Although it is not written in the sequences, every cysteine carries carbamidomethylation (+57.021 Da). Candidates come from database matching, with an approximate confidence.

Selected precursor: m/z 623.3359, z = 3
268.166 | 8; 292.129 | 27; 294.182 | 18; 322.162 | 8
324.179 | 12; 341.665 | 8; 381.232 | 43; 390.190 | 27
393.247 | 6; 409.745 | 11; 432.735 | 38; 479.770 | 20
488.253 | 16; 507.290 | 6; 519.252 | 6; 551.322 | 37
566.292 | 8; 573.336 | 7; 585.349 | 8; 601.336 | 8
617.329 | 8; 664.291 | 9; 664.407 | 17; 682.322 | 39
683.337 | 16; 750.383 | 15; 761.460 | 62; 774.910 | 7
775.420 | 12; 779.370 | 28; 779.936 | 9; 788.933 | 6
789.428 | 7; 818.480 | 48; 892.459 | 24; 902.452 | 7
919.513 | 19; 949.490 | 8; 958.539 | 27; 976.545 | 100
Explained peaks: 294.18 -> y2 +FK | 393.25 -> y3 +V | 551.32 -> y5 +GT | 664.41 -> y6 +L | 761.46 -> y7 +P | 381.23 -> y7(2+) | 818.48 -> y8 +G | 409.75 -> y8(2+) | 919.51 -> y9 +T | 976.55 -> y10 +G | 788.93 -> y15(2+) | 292.13 -> b2 +YQ | 682.32 -> b5 +KFD | 341.67 -> b5(2+) | 779.37 -> b6 +P | 390.19 -> b6(2+) | 892.46 -> b7 +I | 949.49 -> b8 +G | 958.54 -> y10-H2O | 479.77 -> y10-H2O(2+) | 779.94 -> y15-H2O(2+) | 617.33 -> p-H2O(3+) | 268.17 -> int. PIG | 488.25 -> int. KFDP | 789.43 -> y15(2+) M+1
ID: YQKFDPIGTGPLGTVFK
Posterior probability: 99%
Runners-up: none found
Modifications: none; Elemental formula: C89H134N20O24; Cleavages seen: 11 of 16; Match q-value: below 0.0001; Protein: Protein kinase (BHS09_05585, A0AAE6KQS2); Organism: Myxococcus xanthus; Measured neutral mass: 1866.986 Da

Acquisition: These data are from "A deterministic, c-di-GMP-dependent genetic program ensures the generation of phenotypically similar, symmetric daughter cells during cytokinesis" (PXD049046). The origin of the sample is Myxococcus xanthus. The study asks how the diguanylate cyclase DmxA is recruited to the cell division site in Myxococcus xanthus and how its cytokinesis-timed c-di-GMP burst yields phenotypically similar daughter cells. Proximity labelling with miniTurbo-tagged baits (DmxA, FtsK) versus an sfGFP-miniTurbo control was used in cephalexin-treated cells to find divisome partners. Sample details: material: cells; treatment: biotin 100 µM and cephalexin 35 µg/ml; time: 4 h; medium: 1% CTT liquid medium; extract: streptavidin enrichment of biotinylated proteins, on-bead tryptic digest. Enzymatic digestion was performed using trypsin. The fragmentation method was HCD, and the measurements were made on Orbitrap Exploris 480.